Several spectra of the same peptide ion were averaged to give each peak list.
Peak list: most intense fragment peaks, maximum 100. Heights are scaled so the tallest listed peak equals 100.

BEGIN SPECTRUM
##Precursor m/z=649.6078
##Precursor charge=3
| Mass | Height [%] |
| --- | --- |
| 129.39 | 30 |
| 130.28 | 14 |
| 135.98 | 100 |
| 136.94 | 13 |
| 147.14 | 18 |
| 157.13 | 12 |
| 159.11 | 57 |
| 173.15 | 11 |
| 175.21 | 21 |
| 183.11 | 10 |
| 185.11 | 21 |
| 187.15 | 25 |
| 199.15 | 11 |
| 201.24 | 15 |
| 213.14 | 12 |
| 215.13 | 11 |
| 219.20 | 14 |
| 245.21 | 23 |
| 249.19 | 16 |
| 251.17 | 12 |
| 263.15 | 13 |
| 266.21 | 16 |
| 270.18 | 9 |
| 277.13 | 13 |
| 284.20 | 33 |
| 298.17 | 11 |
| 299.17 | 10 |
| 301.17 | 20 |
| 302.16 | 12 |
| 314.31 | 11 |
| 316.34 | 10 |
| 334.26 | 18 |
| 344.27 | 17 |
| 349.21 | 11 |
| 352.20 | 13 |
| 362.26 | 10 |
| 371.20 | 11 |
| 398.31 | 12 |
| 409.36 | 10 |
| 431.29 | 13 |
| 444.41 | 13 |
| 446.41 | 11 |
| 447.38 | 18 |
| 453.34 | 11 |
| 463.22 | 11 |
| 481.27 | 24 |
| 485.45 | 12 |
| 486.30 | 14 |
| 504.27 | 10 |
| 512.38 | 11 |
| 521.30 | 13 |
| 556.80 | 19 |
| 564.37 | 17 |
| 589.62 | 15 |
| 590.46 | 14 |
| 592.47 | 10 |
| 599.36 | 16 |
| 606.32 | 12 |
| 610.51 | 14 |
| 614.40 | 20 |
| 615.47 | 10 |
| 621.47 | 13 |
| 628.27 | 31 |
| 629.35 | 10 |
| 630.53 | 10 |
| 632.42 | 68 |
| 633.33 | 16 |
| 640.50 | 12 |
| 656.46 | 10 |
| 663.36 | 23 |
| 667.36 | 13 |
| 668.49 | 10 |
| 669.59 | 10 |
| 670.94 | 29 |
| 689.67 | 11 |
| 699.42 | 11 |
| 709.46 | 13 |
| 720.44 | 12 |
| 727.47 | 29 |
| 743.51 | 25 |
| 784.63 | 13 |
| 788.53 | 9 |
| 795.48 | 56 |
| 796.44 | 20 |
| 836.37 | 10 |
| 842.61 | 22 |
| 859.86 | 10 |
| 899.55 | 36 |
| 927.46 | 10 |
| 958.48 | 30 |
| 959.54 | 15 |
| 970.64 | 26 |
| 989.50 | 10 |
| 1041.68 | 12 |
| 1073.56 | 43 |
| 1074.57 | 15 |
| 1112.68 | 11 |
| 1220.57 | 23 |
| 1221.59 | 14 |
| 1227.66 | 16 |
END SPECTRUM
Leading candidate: M[Oxidation]EGFM[Oxidation]VFDYYGQYHK, very high
Modifications: oxidation on M1 and oxidation on M5; Monoisotopic mass: 1945.8015 Da; Backbone bonds with an ion: 12 of 14; Residues whose order the peaks leave open: M1-E2, G11-Q12
Peak identities: imm. Y = 135.98 | y1 = 147.14 | a2 = 249.19 | y2-H2O = 266.21 | b2 = 277.13 | y2 = 284.20 | b3 = 334.26 | y3 = 447.38 | b4-H2O = 463.22 | b4 = 481.27 | y5-H2O = 614.40 | y5-H2O M+1 = 615.47 | b5 = 628.27 | b5 M+1 = 629.35 | y5 = 632.42 | y5 M+1 = 633.33 | y6 = 795.48 | y6 M+1 = 796.44 | y7 = 958.48 | y7 M+1 = 959.54 | b8 = 989.50 | y8 = 1073.56 | y8 M+1 = 1074.57 | y9 = 1220.57 | y9 M+1 = 1221.59

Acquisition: Sample species: Zea mays. The experiment used HCD for fragmentation. Low-resolution MS/MS; allow 0.5 m/z on fragment masses.